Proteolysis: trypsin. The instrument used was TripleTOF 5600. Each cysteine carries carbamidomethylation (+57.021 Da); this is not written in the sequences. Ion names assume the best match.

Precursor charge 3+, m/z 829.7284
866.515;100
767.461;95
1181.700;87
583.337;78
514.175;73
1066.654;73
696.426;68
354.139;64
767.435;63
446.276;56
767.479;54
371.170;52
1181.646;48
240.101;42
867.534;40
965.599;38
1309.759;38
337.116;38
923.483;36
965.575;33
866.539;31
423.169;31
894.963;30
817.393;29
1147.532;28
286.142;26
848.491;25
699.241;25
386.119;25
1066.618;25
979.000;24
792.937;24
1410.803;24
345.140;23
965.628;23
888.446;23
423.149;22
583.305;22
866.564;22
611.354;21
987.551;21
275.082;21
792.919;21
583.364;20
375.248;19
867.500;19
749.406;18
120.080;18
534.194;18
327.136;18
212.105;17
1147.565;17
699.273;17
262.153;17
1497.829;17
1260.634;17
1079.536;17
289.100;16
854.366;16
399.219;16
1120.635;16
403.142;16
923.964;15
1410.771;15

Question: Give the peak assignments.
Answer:
- 120.080: F immonium
- 212.105: a2+
- 240.101: b2+
- 262.153: y2+
- 275.082: internal-NC
- 289.100: internal-CQ
- 337.116: b3-NH3+
- 354.139: b3+
- 403.142: internal-QNC
- 446.276: y4+
- 514.175: b4+
- 583.337: y5+
- 696.426: y6+
- 699.241: b6+
- 749.406: y14++
- 767.461: y7+
- 792.919: y15++
- 866.515: y8+
- 894.963: y17++
- 923.483: y18++
- 965.599: y9+
- 979.000: y19-NH3++
- 1066.654: y10+
- 1181.646: y11+
- 1410.771: y13+
- 1497.829: y14+

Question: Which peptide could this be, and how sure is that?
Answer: [-17.0265]-QQNCQGGFSSTQDTVVALHALSR
ID confidence: 99%
Lower-ranked matches: -

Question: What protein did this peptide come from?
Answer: Alpha-2-macroglobulin (A2M, Q7SIH1, Bos taurus), residues 1278 to 1300.

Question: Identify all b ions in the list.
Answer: b2, b3, b4 and b6.

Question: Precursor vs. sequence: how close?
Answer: Error in ppm: +1.0 (calculated m/z 829.7276).

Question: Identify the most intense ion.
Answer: The ion y8+ gives the peak at m/z 866.515; it corresponds to the last 8 residues (VALHALSR), charge 1+.